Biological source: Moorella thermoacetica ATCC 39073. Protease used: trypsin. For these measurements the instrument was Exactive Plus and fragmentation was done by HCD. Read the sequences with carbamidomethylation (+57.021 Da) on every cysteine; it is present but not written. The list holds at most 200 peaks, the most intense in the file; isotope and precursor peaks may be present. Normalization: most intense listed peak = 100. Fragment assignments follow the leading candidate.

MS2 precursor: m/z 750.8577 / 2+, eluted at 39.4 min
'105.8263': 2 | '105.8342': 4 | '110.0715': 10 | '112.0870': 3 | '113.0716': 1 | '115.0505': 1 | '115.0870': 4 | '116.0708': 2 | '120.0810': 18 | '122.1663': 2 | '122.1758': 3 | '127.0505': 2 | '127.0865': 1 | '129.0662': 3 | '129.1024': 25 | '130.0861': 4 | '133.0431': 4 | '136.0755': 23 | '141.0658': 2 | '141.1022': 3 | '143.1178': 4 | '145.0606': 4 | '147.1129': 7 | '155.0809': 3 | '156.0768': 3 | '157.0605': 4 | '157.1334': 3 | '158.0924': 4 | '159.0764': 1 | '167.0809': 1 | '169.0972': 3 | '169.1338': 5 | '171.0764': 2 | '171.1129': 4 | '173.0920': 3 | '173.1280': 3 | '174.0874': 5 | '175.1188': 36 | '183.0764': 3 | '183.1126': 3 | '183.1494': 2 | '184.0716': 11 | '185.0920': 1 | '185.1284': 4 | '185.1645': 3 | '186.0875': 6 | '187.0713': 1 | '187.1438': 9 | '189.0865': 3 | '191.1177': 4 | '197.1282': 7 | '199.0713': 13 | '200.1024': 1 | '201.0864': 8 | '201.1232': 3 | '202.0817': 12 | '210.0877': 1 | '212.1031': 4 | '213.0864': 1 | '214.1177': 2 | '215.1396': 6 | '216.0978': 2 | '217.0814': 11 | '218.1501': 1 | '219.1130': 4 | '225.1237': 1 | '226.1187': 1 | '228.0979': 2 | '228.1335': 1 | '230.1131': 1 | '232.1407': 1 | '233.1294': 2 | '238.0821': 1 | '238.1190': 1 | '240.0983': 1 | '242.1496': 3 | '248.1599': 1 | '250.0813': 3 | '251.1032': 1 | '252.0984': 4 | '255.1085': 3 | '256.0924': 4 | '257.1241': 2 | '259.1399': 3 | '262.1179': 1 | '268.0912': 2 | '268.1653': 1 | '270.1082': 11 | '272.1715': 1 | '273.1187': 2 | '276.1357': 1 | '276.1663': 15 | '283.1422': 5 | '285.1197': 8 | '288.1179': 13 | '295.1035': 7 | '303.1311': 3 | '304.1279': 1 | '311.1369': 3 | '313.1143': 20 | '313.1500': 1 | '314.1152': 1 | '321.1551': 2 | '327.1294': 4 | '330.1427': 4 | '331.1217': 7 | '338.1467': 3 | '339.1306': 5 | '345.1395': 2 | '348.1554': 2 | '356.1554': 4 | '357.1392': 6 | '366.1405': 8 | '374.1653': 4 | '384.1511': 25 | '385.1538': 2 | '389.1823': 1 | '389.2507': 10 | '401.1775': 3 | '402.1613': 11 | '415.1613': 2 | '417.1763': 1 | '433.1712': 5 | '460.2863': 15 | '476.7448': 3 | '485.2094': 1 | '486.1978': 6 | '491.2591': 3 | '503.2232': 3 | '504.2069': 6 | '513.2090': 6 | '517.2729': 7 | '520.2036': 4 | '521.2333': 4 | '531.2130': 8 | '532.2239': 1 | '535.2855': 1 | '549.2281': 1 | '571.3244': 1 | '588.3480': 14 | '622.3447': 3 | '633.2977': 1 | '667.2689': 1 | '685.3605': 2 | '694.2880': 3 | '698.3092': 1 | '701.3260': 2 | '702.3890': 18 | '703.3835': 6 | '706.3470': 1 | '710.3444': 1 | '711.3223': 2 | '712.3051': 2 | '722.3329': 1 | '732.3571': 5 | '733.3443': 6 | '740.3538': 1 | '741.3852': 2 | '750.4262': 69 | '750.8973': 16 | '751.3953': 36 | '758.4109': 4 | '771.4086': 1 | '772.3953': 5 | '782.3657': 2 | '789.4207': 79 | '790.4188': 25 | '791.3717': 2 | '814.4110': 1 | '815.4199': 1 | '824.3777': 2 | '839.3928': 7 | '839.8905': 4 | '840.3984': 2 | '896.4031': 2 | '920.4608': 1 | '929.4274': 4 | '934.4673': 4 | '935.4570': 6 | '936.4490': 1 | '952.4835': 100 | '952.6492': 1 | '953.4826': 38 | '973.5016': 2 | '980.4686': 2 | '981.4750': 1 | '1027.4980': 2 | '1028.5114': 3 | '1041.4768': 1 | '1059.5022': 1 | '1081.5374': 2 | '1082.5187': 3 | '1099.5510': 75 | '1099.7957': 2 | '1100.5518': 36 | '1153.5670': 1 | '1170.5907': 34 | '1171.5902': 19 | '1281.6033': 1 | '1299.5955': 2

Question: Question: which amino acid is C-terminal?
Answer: R = arginine.

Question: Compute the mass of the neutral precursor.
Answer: It is 1499.701 Da, since (m/z − 1.00728) × 2 gives that value.

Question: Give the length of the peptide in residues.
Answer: Number of residues: 14.

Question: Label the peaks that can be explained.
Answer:
175.1188: y1+
276.1663: y2+
389.2507: y3+
460.2863: y4+
588.3480: y5+
702.3890: y6+
789.4207: y7+
952.4835: y8+
476.7448: y8++
1099.5510: y9+
1170.5907: y10+
115.0505: b2+
202.0817: b3+
331.1217: b4+
402.1613: b5+
549.2281: b6+
158.0924: y1-NH3+
259.1399: y2-NH3+
571.3244: y5-NH3+
685.3605: y6-NH3+
771.4086: y7-H2O+
772.3953: y7-NH3+
934.4673: y8-H2O+
935.4570: y8-NH3+
1081.5374: y9-H2O+
1082.5187: y9-NH3+
1153.5670: y10-NH3+
184.0716: b3-H2O+
313.1143: b4-H2O+
384.1511: b5-H2O+
694.2880: b7-H2O+
174.0874: a3+
303.1311: a4+
374.1653: a5+
521.2333: a6+
127.0505: int. GS-H2O
145.0606: int. GS
157.1334: int. AL-CO
173.0920: int. EA-CO
183.0764: int. EA-H2O
185.1284: int. AL
187.1438: int. LT-CO
189.0865: int. SE-CO
191.1177: int. AF-CO
197.1282: int. LT-H2O
199.0713: int. SE-H2O
200.1024: int. QA
201.0864: int. EA
215.1396: int. LT
217.0814: int. SE
219.1130: int. AF
251.1032: int. YS
270.1082: int. SEA-H2O
283.1422: int. FY-CO
288.1179: int. SEA
311.1369: int. FY
330.1427: int. SNQ
345.1395: int. GSEA
348.1554: int. EAF
401.1775: int. SNQA
112.0870: Imm-R-NH3
120.0810: Imm-F
136.0755: Imm-Y
314.1152: b4-H2O+ iso1
385.1538: b5-H2O+ iso1
790.4188: y7+ iso1
953.4826: y8+ iso1
1100.5518: y9+ iso1
1171.5902: y10+ iso1

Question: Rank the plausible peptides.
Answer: GGSEAFYSNQALTR (almost certain)

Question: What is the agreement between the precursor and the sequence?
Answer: Taking 750.8575 as the calculated m/z, the error equals +0.3 ppm.

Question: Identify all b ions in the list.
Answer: b2, b3, b4, b5 and b6.

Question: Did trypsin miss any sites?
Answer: Zero missed sites.